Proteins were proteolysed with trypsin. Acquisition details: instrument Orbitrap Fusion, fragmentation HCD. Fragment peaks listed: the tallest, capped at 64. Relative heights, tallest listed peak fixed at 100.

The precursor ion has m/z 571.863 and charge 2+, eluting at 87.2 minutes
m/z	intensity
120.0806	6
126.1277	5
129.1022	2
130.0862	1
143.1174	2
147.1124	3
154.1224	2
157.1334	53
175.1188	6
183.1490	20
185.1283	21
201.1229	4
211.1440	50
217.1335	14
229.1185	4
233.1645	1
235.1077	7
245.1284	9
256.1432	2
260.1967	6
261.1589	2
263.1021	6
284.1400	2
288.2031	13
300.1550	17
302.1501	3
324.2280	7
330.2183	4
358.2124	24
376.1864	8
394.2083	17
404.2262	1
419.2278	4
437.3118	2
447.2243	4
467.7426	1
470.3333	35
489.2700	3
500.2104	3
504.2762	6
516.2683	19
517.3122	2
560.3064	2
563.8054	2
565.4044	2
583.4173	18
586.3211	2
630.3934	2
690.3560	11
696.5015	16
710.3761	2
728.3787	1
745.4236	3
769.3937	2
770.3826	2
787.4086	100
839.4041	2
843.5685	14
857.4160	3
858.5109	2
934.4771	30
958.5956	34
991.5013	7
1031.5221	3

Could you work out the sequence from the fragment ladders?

Neutral precursor mass: 1141.711 Da, from m/z 571.863 at charge 2+.

Here is the y series, read from the C-terminus and starting from water plus a proton (19.018):
y1 147.1124: +128.0946 = K
y2 260.1967: +113.0843 = L/I
y4 470.3333: +210.1366 = a gap that could be L/I + P
y5 583.4173: +113.0840 = L/I
y6 696.5015: +113.0842 = L/I
y7 843.5685: +147.0670 = F
y8 958.5956: +115.0271 = D
Remaining mass between the last y ion and MH+: 184.12 = a gap that could be A + L/I

The b-ion series, read from the N-terminus, with a start of 1.007 (one proton):
b2 185.1283: +184.1210 = a gap that could be A + L/I
b3 300.1550: +115.0267 = D
b4 447.2243: +147.0693 = F
b5 560.3064: +113.0821 = L/I

Result: <gap 184.1210>DFLL<gap 210.1366>LK, incomplete where a mass is shown. I and L are not distinguished.

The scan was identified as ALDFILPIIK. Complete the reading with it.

AL accounts for the 184.1210 gap (calc. 184.121).
PI accounts for the 210.1366 gap (calc. 210.137).
The peptide's calculated mass is 1141.711 Da.

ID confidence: 0.99
Interpreted peaks: 120.08: immonium F, 129.10: y1-H2O, 130.09: y1-NH3, 147.11: y1, 157.13: a2, 185.13: b2, 260.20: y2, 300.16: b3, 324.23: internal-ILP, 376.19: internal-LDF, 419.23: a4, 437.31: internal-ILPI, 447.22: b4, 470.33: y4, 489.27: internal-LDFI, 560.31: b5, 583.42: y5, 696.50: y6, 843.57: y7, 958.60: y8
Likely co-fragmented peptide: GIGTDEATIIDIITQR (3+, m/z 572.64): 175.12: y1, 404.23: y3, 517.31: y4, 630.39: y5, 745.42: y6